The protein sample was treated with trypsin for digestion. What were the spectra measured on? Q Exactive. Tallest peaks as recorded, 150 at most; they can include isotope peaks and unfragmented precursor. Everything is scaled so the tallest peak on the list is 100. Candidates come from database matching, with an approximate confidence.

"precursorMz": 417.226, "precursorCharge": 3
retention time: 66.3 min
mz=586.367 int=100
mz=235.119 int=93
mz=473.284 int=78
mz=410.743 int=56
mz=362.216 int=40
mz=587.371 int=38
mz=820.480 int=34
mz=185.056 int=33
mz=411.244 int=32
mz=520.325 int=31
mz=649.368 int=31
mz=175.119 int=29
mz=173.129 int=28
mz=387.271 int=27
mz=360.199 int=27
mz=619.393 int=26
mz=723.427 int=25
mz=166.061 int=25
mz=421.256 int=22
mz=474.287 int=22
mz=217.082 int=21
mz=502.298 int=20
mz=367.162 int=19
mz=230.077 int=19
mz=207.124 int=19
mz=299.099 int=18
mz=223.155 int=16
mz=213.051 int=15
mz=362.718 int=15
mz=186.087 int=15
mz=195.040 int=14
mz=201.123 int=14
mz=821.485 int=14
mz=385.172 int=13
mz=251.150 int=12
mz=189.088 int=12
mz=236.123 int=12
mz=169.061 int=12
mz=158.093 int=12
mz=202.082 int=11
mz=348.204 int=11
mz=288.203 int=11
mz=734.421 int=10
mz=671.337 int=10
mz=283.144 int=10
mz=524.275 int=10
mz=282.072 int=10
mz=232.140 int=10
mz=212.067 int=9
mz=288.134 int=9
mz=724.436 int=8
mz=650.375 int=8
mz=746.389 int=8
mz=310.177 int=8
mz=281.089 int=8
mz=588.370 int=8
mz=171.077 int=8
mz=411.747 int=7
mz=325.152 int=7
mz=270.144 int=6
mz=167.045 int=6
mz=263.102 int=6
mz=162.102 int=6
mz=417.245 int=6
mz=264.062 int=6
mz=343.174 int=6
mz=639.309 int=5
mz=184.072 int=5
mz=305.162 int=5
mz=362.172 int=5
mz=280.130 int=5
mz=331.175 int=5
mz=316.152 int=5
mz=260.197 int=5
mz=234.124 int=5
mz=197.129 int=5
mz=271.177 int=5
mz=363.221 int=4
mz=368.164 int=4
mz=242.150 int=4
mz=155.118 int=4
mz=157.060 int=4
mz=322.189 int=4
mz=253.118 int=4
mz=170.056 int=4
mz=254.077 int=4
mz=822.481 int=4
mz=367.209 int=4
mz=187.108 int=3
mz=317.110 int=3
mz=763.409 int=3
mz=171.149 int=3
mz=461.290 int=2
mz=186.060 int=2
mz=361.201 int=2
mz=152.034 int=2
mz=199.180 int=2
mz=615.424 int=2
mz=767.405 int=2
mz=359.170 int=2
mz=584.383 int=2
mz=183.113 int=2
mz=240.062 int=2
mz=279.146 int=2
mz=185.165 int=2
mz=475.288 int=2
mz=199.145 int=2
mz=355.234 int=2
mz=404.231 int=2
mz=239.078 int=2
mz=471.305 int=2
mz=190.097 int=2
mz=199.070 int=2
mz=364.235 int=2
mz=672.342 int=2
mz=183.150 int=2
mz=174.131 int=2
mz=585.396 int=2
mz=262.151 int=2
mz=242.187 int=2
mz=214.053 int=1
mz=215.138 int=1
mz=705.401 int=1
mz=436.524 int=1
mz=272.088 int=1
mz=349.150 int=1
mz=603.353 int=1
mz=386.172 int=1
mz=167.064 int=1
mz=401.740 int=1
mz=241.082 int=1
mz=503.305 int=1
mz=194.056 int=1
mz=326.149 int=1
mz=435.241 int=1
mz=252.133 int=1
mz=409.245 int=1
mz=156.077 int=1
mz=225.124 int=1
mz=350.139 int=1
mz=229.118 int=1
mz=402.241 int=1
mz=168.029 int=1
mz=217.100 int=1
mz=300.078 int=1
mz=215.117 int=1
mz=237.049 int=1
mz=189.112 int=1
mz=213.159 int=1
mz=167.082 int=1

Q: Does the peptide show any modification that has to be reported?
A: None to report.

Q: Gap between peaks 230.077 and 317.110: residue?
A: Gap 87.033: serine (S), residue mass 87.032.

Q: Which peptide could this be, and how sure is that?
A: DNSIPHIIQGR
Confidence: 99%

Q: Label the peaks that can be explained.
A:
mz,ion
158.09,y1-NH3
175.12,y1
202.08,a2
212.07,b2-H2O
213.05,b2-NH3
214.05,b2-NH3 isotope
215.12,y2-NH3
230.08,b2
232.14,y2
299.10,b3-H2O
317.11,b3
343.17,y3-NH3
348.20,int IPH
355.23,int IIQ
360.20,y3
361.20,y3 isotope
362.22,y6(2+)
362.72,y6(2+) isotope
363.22,y6(2+) 2nd isotope
364.24,int HII
410.74,y7(2+)
411.24,y7(2+) isotope
411.75,y7(2+) 2nd isotope
461.29,int IPHI
473.28,y4
474.29,y4 isotope
475.29,y4 2nd isotope
586.37,y5
587.37,y5 isotope
588.37,y5 2nd isotope
723.43,y6
724.44,y6 isotope
820.48,y7
821.49,y7 isotope
822.48,y7 2nd isotope